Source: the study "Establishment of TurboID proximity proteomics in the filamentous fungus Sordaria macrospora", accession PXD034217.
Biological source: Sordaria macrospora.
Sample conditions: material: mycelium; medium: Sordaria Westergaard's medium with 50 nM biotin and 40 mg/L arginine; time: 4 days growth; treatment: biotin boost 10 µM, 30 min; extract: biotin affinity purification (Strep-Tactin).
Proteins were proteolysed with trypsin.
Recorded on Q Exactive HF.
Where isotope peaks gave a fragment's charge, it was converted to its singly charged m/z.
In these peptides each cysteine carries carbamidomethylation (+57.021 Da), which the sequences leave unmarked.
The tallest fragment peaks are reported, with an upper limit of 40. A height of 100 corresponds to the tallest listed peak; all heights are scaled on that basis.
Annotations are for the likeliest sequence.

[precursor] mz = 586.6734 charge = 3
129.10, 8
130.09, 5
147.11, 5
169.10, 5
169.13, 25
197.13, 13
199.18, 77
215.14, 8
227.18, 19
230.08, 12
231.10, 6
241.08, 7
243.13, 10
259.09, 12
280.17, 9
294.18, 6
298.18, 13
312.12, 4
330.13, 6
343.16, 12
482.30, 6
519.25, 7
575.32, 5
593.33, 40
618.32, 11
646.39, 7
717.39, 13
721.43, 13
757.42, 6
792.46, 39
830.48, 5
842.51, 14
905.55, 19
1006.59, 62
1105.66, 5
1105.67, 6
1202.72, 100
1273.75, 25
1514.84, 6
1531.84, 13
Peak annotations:
  1202.72 y11
  199.18 a2
  1006.59 y9
  593.33 y5
  792.46 y7
  1273.75 y12
  169.13 int PV-CO
  227.18 b2
  905.55 y8
  298.18 int PVT
  721.43 y6
  197.13 int PV
  1531.84 y14
  259.09 int EE
  243.13 int IE
  280.17 int PVT-H2O
  215.14 int TI
  129.10 y1-H2O
  241.08 int EE-H2O
  757.42 y14-H2O++
  482.30 int PVTIA
  231.10 int EE-CO
  294.18 y2
  330.13 int EEA
  575.32 y5-H2O
  1105.66 y10
  169.10 int AP
  130.09 y1-NH3
  147.11 y1
  312.12 int EEA-H2O
Peptide call: IIEEAPVTIAKPTTFK [99%]
Elemental formula: C82H136N18O24; Precursor error: +0.5 ppm; Matched intensity: 86%; Backbone bonds with an ion: 11 of 15; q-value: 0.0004; Protein: Biotin carboxylase (SMACR_09567, A0A8S8ZG96); Organism: Sordaria macrospora; Measured neutral mass: 1756.998 Da